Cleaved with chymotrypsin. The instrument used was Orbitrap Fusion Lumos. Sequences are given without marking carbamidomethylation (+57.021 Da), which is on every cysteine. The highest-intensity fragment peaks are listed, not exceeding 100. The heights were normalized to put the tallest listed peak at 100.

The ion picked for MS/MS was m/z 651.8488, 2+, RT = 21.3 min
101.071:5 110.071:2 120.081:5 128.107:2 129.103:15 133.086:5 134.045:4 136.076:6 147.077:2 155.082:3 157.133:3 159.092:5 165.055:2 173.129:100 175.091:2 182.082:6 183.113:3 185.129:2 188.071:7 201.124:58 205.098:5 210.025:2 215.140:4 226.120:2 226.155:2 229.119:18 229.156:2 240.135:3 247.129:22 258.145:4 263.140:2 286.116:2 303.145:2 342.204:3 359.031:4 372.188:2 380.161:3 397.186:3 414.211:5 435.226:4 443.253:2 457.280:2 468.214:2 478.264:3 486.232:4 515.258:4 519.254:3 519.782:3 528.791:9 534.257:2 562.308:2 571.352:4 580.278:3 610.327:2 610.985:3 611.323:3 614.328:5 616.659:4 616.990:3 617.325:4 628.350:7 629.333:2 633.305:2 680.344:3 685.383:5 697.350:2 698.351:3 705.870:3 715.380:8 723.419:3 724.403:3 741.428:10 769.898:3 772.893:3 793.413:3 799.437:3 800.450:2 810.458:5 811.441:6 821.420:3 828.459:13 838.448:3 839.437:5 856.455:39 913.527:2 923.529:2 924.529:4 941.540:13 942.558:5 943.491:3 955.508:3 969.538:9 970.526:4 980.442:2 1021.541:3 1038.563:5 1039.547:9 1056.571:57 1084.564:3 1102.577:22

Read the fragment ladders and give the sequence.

With a charge of 2+, the precursor at m/z 651.8488 amounts to 1301.683 Da as a neutral molecule.

y series, read from the C-terminus, beginning at water plus a proton (19.018):
y1 134.045: +115.027 = D
y2 247.129: +113.084 = L/I
y(n) 1102.577: +855.448 = an unresolved gap
What is left from the last y ion to MH+: 200.11 = a mass that would fit L/I + S, or T + V

b ions in order from the N-terminus, measured from a proton (1.007):
b2 201.124: +200.117 = a mass that would fit L/I + S, or T + V
b3 258.145: +57.021 = G
b4 372.188: +114.043 = N
b5 486.232: +114.044 = N
b6 614.328: +128.096 = K
b7 715.380: +101.052 = T
b8 828.459: +113.079 = L/I
b9 941.540: +113.081 = L/I
b10 1056.571: +115.031 = D
Gap from the last b ion to MH+ - H2O: 228.11 = a mass that would fit D + L/I, or E + V, or M + P

The steps fix <200.117>GNNKTLLDLD, where a mass stands for residues that they leave open. L is written for L/I.

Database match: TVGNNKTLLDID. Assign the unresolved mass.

TV weighs 200.116, for the gap of 200.117.
The peptide's calculated mass is 1301.683 Da.

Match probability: 99%
Ion assignments: [(134.045, "y1"), (173.129, "a2"), (183.113, "b2-18"), (201.124, "b2"), (215.140, "internal-TL"), (229.119, "y2-18"), (240.135, "b3-18"), (247.129, "y2"), (258.145, "b3"), (286.116, "internal-GNN"), (342.204, "internal-LLD"), (372.188, "b4"), (414.211, "internal-GNNK"), (443.253, "internal-TLLD"), (457.280, "internal-NKTL"), (486.232, "b5"), (519.782, "b10-18^2"), (528.791, "b10^2"), (614.328, "b6"), (698.351, "b7-17"), (715.380, "b7"), (828.459, "b8"), (923.529, "b9-18"), (941.540, "b9"), (1038.563, "b10-18"), (1039.547, "b10-17"), (1056.571, "b10"), (1084.564, "y10-18"), (1102.577, "y10")]